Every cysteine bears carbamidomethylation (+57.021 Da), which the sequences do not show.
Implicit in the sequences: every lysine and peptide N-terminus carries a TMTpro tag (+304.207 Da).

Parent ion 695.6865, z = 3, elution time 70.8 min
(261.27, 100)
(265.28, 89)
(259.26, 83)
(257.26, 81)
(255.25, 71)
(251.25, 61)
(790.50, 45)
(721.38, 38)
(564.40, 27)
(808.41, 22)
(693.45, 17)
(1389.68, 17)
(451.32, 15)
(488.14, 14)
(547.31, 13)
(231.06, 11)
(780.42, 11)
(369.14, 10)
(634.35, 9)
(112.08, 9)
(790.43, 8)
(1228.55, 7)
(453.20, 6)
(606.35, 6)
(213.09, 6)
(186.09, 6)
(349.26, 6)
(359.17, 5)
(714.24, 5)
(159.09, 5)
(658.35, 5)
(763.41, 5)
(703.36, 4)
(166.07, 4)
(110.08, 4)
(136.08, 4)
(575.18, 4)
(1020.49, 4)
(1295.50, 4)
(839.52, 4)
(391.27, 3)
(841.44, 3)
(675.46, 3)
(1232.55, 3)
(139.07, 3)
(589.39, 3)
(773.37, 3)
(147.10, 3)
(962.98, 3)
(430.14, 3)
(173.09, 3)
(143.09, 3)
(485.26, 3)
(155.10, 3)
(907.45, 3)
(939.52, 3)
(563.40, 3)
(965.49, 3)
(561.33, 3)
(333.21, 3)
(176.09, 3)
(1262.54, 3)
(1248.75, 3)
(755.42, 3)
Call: NQSSSPDCDPELK
Reliability: near certain
Modifications: only the fixed ones
Theoretical neutral mass: 2084.0341 Da
Share of listed intensity explained: 25%
Cleavages seen: 9 of 12
Measured neutral mass: 2084.038 Da
Residues whose order the peaks leave open: N1-Q2, P6-D7, C8-D9
Peaks accounted for: {"391.27": "a1", "451.32": "y1", "488.14": "PDCD internal", "547.31": "b2", "564.40": "y2", "606.35": "a3", "634.35": "b3", "693.45": "y3", "703.36": "b4-H2O", "714.24": "PDCDPE internal", "721.38": "b4", "780.42": "a5", "790.50": "y4", "808.41": "b5", "1020.49": "b7"}

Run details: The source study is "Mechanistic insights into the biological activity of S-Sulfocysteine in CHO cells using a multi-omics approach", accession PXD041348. Species of origin: Cricetulus griseus. The sample: run type: fraction series; strain: CHO-K1 GS; material: cells; extract: tryptic peptides, high pH reversed-phase fraction; fraction: fraction 1. The protease used was trypsin. Source instrument: timsTOF Pro.